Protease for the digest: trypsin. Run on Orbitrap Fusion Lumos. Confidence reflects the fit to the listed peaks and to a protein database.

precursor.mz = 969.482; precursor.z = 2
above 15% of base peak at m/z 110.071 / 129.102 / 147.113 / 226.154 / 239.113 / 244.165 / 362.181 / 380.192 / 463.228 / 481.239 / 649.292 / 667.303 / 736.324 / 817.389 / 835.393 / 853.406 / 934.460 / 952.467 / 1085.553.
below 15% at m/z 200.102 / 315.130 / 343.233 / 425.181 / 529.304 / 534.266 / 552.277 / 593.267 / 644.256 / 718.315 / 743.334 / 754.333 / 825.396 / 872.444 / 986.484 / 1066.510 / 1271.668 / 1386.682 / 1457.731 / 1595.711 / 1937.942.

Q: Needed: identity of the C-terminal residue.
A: It is lysine (K).

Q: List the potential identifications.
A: ELHTADSVVNGSAQADVPK, almost certain

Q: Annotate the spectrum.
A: 110.071 -> imm H, 129.102 -> y1-H2O, 147.113 -> y1, 200.102 -> internal AQ, 226.154 -> y2-H2O, 239.113 -> internal HT, 244.165 -> y2, 315.130 -> internal QAD, 343.233 -> y3, 362.181 -> b3-H2O, 380.192 -> b3, 463.228 -> b4-H2O, 481.239 -> b4, 529.304 -> y5, 534.266 -> b5-H2O, 552.277 -> b5, 649.292 -> b6-H2O, 667.303 -> b6, 736.324 -> b7-H2O, 754.333 -> b7, 835.393 -> b8-H2O, 853.406 -> b8, 872.444 -> y9, 934.460 -> b9-H2O, 952.467 -> b9, 986.484 -> y10, 1066.510 -> b10, 1085.553 -> y11, 1271.668 -> y13, 1386.682 -> y14, 1457.731 -> y15, 1595.711 -> b16, 1937.942 -> prec